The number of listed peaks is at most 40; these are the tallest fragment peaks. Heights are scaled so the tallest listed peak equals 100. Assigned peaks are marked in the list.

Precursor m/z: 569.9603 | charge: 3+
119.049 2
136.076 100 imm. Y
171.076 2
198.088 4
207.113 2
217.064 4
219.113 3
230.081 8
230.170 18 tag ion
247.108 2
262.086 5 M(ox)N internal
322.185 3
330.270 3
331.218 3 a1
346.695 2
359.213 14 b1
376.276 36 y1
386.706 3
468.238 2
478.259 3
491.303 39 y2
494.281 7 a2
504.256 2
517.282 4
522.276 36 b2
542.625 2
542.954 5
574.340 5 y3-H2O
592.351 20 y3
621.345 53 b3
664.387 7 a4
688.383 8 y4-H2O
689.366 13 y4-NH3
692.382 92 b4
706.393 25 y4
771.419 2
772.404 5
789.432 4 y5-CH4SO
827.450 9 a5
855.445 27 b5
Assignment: (tmt)-EYVAYM(ox)NTDK(tmt), 0.99
Calculated monoisotopic mass: 1706.8591 Da; Share of listed intensity explained: 89%; Backbone bonds with an ion: 9 of 9; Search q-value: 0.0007; Order not shown by the fragments: none

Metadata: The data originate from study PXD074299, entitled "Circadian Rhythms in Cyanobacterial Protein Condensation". organism=Synechococcus elongatus PCC 7942 = FACHB-805. The study asks how the circadian clock controls glycogen metabolism in the cyanobacterium Synechococcus elongatus PCC 7942, focusing on rhythmic condensation of glycogen synthase GlgA. Cells collected at dawn and dusk were separated into insoluble pellet and soluble supernatant fractions, and their proteomes were compared by TMT-labelled quantitative proteomics. Digest: trypsin. The spectra come from Orbitrap Fusion Lumos, and fragmentation was by HCD.